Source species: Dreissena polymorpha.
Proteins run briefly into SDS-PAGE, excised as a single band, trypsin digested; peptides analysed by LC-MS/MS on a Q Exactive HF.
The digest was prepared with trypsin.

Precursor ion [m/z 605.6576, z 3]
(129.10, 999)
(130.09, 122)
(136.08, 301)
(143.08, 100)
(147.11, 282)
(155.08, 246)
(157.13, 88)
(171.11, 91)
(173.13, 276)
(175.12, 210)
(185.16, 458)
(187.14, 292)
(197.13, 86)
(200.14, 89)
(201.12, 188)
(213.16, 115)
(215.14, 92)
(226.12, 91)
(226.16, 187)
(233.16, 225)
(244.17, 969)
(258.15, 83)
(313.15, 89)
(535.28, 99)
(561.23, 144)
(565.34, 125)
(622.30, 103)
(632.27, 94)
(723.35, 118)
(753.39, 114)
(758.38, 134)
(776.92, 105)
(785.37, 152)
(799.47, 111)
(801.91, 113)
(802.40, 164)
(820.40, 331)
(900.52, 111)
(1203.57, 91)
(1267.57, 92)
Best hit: VLPGFGSDAATNEAKLPK (prob. 90%)
Mods: none
Elemental formula: C81H131N21O26
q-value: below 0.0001
Order not fixed by the main ion series: V1-L2, G4-A10, N12-L16
Peak identities:
(129.10, 999) <y1-18>
(130.09, 122) <y1-17>
(136.08, 301) <n/a>
(143.08, 100) <n/a>
(147.11, 282) <y1>
(155.08, 246) <n/a>
(157.13, 88) <n/a>
(171.11, 91) <n/a>
(173.13, 276) <n/a>
(175.12, 210) <n/a>
(185.16, 458) <a2>
(187.14, 292) <n/a>
(197.13, 86) <n/a>
(200.14, 89) <n/a>
(201.12, 188) <n/a>
(213.16, 115) <b2>
(215.14, 92) <n/a>
(226.12, 91) <n/a>
(226.16, 187) <y2-18>
(233.16, 225) <n/a>
(244.17, 969) <y2>
(258.15, 83) <n/a>
(313.15, 89) <n/a>
(535.28, 99) <n/a>
(561.23, 144) <int PGFGSD>
(565.34, 125) <n/a>
(622.30, 103) <n/a>
(632.27, 94) <n/a>
(723.35, 118) <n/a>
(753.39, 114) <y15(2+)>
(758.38, 134) <n/a>
(776.92, 105) <n/a>
(785.37, 152) <n/a>
(799.47, 111) <y7>
(801.91, 113) <y16(2+)>
(802.40, 164) <n/a>
(820.40, 331) <n/a>
(900.52, 111) <y8>
(1203.57, 91) <n/a>
(1267.57, 92) <n/a>